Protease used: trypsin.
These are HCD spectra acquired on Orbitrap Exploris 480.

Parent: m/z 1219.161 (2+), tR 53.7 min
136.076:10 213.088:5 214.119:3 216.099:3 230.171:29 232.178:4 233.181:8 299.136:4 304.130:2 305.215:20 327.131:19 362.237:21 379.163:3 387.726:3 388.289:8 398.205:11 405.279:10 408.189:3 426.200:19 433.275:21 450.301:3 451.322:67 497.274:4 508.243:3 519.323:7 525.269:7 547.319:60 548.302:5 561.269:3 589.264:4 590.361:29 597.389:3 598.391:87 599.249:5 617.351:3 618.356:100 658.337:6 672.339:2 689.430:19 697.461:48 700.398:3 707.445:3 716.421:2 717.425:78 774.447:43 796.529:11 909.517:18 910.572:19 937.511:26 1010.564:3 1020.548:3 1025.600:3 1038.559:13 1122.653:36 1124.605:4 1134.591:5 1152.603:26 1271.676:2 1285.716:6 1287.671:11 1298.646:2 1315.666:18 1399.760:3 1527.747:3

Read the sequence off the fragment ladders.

Precursor (2+) at m/z 1219.161: neutral mass 2436.307 Da.

Here is the y series, read from the C-terminus and starting from water plus a proton (19.018):
y1 451.322: +432.304 = K(+304.21)
y2 598.391: +147.069 = F
y3 697.461: +99.070 = V
y4 796.529: +99.068 = V
y5 910.572: +114.043 = N
y6 1025.600: +115.028 = D
y7 1122.653: +97.053 = P
y8 1285.716: +163.063 = Y
y9 1399.760: +114.044 = N
Difference between MH+ and the last y ion: 1037.55 = an open gap

b series, reading in from the N-terminus, initial value a proton (1.007):
b1 362.237: +361.230 = G with the terminal +304.21
b2 433.275: +71.038 = A
b3 547.319: +114.044 = N
b4 618.356: +71.037 = A
b5 717.425: +99.069 = V
b6 774.447: +57.022 = G
b7 937.511: +163.064 = Y
b8 1038.559: +101.048 = T
b9 1152.603: +114.044 = N
b10 1315.666: +163.063 = Y
b12 1527.747: +212.081 = a gap that could be D + P

Result: (tmtpro)-GANAVGYTNYPDNVVFK(tmtpro), 2436.293 Da (calculated).

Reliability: confident
Peak identities: 136.076 -> imm Y, 213.088 -> int PD, 214.119 -> int NV, 216.099 -> int TN, 305.215 -> whole tag, 327.131 -> int PDN, 362.237 -> b(1), 379.163 -> int YTN, 405.279 -> a(2), 426.200 -> int PDNV, 433.275 -> b(2), 451.322 -> y(1), 519.323 -> a(3), 525.269 -> int PDNVV, 547.319 -> b(3), 590.361 -> a(4), 598.391 -> y(2), 618.356 -> b(4), 672.339 -> int PDNVVF, 689.430 -> a(5), 697.461 -> y(3), 700.398 -> b(5)-NH3, 717.425 -> b(5), 774.447 -> b(6), 796.529 -> y(4), 909.517 -> a(7), 910.572 -> y(5), 937.511 -> b(7), 1010.564 -> a(8), 1020.548 -> b(8)-H2O, 1025.600 -> y(6), 1038.559 -> b(8), 1122.653 -> y(7), 1124.605 -> a(9), 1134.591 -> b(9)-H2O, 1152.603 -> b(9), 1285.716 -> y(8), 1287.671 -> a(10), 1298.646 -> b(10)-NH3, 1315.666 -> b(10), 1399.760 -> y(9), 1527.747 -> b(12)